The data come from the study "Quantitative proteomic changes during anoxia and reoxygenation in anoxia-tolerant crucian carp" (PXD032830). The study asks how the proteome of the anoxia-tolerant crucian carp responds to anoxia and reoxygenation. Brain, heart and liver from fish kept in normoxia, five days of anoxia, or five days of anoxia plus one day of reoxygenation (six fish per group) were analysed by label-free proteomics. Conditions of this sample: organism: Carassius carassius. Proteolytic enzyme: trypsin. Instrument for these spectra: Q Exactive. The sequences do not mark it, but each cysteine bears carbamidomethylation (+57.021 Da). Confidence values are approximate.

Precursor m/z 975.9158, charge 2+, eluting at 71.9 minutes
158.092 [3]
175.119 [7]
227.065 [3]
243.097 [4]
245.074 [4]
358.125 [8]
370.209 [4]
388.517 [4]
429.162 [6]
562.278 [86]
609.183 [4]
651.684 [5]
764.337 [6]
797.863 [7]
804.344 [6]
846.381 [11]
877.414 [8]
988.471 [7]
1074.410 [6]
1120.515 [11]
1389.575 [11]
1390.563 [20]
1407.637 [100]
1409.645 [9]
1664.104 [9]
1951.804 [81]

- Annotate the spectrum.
  y1 175.119 | y4 562.278 | y6 764.337 | y7 877.414 | y9 1120.515 | y11 1407.637 | b2 243.097 | b3 358.125 | b4 429.162 | b9 1074.410 | b12 1389.575 | y1-NH3 158.092

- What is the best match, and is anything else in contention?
  (ac)-AEDADMRNELSDMQQR (0.99)

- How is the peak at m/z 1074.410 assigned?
  That's b9 at m/z 1074.410, in other words the first 9 residues (AEDADMRNE), charge 1+.

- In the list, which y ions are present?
  y1, y4, y6, y7, y9 and y11.

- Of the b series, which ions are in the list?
  b2, b3, b4, b9 and b12.